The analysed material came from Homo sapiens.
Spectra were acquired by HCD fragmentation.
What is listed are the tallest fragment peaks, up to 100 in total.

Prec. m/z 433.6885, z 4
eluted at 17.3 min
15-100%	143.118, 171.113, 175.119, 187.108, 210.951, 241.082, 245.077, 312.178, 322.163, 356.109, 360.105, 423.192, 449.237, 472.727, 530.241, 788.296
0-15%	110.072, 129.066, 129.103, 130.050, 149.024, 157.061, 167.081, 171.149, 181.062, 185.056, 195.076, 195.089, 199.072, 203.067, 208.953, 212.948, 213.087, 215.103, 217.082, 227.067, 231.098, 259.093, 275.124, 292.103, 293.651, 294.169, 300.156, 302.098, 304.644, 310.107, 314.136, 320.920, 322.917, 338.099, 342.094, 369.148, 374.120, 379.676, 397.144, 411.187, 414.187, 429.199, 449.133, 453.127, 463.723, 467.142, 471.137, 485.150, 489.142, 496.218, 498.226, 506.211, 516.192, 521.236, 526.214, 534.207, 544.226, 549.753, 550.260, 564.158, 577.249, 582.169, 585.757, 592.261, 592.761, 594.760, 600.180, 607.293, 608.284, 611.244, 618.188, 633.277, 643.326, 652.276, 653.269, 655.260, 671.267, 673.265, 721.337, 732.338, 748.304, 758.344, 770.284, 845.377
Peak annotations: a2 143.118; y7^2 423.192; y3 449.237; y2 312.178; y1 175.119; b2 171.113; int. ED 245.077; y8^2 472.727; y9^2 530.241; int. EE-18 241.082; int. EED-18 356.109; y5^2 322.163; int. VS 187.108; b7 788.296; int. DED 360.105; y7-18^2 414.187; y6^2 379.676; b5 544.226; int. EE 259.093; int. DED-18 342.094; int. EED 374.120; immonium H 110.072; b3 300.156; int. ED-18 227.067; int. ED-28 217.082; y7 845.377; b4 429.199; y10-18^2 585.757; y8-18^2 463.723; y11^2 652.276; b6 673.265; b5-18 526.214; int. GH 195.089; y9-18^2 521.236; int. DV 215.103; int. EE-28 231.098; b7-18 770.284; y10^2 594.760; y4^2 293.651; b6-18 655.260; y6 758.344; y2-18 294.169; int. HH 275.124; int. SD 203.067; int. SD-18 185.056; b4-18 411.187
Best match: GIEEDEDVSDGHHHR (prob. 99%)
Modified residues: none; Molecular formula: C69H102N24O29; Monoisotopic mass: 1730.7245 Da; Matched intensity: 74%; Backbone bonds with an ion: 13 of 14; Protein's organism: Homo sapiens; Neutral mass: 1730.725 Da; Order not shown by the fragments: G1-I2